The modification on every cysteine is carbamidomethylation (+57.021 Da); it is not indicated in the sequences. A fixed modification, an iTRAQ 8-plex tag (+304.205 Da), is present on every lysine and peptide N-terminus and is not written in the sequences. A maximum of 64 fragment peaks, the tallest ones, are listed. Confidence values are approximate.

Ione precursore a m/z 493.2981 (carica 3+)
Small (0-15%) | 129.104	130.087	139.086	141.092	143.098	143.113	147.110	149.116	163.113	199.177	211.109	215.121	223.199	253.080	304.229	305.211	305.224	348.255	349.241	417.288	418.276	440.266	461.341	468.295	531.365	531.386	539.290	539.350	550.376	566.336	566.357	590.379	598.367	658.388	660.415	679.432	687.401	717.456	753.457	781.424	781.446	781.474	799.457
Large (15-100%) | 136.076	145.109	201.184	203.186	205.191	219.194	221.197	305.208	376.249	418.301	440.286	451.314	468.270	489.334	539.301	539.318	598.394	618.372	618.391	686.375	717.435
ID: ALEYVFK
Reliability: almost certain
Mods: only the fixed ones
Calculated mass: 1476.8802 Da
Precursor error: -5.2 ppm
Share of listed intensity explained: 34%
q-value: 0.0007
Protein match: Dedicator of cytokinesis 2 (DOCK2, A0ABI7Z8K3)
Observed mass: 1476.872 Da
Order not fixed by the main ion series: none
Peak labels: 136.076 is immonium Y, 305.211 is intact tag, 348.255 is a1, 376.249 is b1, 451.314 is y1, 461.341 is a2, 489.334 is b2, 590.379 is a3, 598.394 is y2, 618.372 is b3, 781.446 is b4

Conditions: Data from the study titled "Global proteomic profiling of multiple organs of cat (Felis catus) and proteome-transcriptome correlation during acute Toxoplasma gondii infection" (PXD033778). Organism of origin: Felis catus. Recorded for this sample: time: 7 days post-infection. The proteins underwent trypsin digestion. Instrument used: TripleTOF 5600.